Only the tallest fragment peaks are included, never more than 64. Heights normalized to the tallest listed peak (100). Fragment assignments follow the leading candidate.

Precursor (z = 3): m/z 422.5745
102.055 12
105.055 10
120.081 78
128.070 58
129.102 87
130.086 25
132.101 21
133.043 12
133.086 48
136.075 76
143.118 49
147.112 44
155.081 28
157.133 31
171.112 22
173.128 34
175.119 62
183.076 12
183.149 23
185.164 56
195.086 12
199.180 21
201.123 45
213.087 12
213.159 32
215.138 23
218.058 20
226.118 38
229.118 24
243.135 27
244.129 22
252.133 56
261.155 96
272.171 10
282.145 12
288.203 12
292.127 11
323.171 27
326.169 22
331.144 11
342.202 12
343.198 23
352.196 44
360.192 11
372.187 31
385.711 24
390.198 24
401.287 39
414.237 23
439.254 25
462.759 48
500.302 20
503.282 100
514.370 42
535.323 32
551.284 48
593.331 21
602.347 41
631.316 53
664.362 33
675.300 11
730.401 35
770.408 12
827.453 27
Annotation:
| m/z | ion |
|---|---|
| 102.055 | Imm-E |
| 129.102 | y1-18 |
| 130.086 | y1-17 |
| 147.112 | y1 |
| 201.123 | a2 |
| 226.118 | int PGA |
| 229.118 | b2 |
| 243.135 | y4-18^2 |
| 244.129 | y2-17 |
| 252.133 | int PPG |
| 261.155 | y2 |
| 323.171 | int PPGA |
| 326.169 | int DIP |
| 342.202 | b3 |
| 372.187 | y3-18 |
| 390.198 | y3 |
| 414.237 | y8^2 |
| 439.254 | b4 |
| 462.759 | y9^2 |
| 503.282 | y4 |
| 535.323 | int PPGAVL |
| 593.331 | b6 |
| 602.347 | y5 |
| 664.362 | b7 |
| 730.401 | y7 |
| 827.453 | y8 |
First choice: IDIPPGAVLENK
Conf.: firm, 99%
Mods: none | Calculated mass: 1264.7027 Da | Protein's organism: Homo sapiens | Measured neutral mass: 1264.702 Da | Order not fixed by the main ion series: I1-D2

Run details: Sampled organism(s): Homo sapiens. Recorded for this sample: material: colorectal tissue, microdissected cells (FFPE); clinical group: normal mucosa. Proteolytic enzyme: trypsin. Spectra were acquired by HCD fragmentation.